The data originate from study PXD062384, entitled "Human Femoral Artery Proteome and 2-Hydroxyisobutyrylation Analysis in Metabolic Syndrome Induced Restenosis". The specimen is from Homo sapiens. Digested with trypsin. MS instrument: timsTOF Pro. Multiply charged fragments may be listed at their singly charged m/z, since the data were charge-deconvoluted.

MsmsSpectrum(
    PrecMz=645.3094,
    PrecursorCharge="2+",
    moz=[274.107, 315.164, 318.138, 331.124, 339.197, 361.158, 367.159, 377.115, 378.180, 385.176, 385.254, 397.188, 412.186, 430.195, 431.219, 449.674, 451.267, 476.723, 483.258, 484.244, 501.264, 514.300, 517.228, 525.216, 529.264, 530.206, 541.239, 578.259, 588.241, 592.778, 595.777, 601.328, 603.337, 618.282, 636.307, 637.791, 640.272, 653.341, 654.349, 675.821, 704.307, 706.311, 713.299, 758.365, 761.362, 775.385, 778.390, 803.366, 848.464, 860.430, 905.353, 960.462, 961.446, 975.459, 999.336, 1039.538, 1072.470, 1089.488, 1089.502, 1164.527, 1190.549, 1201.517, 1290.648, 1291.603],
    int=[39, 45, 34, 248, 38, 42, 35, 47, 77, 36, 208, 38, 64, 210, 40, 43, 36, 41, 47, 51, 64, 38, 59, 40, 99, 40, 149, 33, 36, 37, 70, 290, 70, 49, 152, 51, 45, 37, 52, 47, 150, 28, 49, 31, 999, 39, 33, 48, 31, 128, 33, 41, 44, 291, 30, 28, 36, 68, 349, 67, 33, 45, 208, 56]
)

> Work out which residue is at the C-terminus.
It is arginine (R).

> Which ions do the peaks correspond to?
y6 761.36
y9 1089.50
y8 975.46
y5 601.33
internal TND 331.12
b4 430.20
y3 385.25
precursor-H2O 2+ 636.31
y7 860.43
b5 529.26
y10 2+ 595.78
a5 501.26
b4-H2O 412.19
internal C[+57.0215]SE 377.12
b3 315.16
y4 514.30
y9-NH3 1072.47
b8 905.35
y10 1190.55

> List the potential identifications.
VTNDVC[+57.0215]SEPLR
Assignment confidence: confident, 99%
Next best: none in contention